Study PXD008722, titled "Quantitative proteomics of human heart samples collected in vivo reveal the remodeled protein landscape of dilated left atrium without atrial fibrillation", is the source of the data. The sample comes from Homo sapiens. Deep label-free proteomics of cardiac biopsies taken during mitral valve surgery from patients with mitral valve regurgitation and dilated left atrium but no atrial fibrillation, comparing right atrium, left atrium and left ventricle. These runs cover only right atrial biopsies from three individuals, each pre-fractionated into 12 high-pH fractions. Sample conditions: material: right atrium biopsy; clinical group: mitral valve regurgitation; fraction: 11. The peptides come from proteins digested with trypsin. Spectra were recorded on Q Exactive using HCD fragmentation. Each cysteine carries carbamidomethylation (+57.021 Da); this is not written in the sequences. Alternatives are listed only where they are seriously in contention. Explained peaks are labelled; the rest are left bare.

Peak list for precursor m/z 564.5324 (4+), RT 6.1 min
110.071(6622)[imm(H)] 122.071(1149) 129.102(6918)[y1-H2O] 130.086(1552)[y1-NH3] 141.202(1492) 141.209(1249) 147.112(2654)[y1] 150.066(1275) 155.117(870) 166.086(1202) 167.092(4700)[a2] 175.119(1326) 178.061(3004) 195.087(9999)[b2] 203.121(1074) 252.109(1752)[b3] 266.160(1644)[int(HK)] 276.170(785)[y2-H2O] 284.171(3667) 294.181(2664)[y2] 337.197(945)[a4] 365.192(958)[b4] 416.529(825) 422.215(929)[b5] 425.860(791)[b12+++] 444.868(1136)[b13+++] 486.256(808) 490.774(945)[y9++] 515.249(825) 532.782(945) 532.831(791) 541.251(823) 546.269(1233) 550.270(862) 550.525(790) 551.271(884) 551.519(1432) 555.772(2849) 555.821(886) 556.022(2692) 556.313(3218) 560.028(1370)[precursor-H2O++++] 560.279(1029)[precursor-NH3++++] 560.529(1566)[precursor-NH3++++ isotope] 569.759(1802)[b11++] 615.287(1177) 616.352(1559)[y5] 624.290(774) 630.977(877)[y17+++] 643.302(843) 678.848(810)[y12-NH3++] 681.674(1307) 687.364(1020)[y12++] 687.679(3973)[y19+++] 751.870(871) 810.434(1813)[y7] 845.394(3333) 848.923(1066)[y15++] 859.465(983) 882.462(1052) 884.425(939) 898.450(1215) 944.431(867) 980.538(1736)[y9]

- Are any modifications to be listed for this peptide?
  Nope.

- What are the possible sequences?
  GHGLGHGHEQQHGLGHGHKFK - secure

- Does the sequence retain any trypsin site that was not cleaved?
  1, namely after K19.

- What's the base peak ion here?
  The peak at m/z 195.087 belongs to b2, i.e. the first 2 residues (GH), charge 1+.

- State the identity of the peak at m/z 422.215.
  m/z 422.215 is b5: the first 5 residues (GHGLG), charge 1+.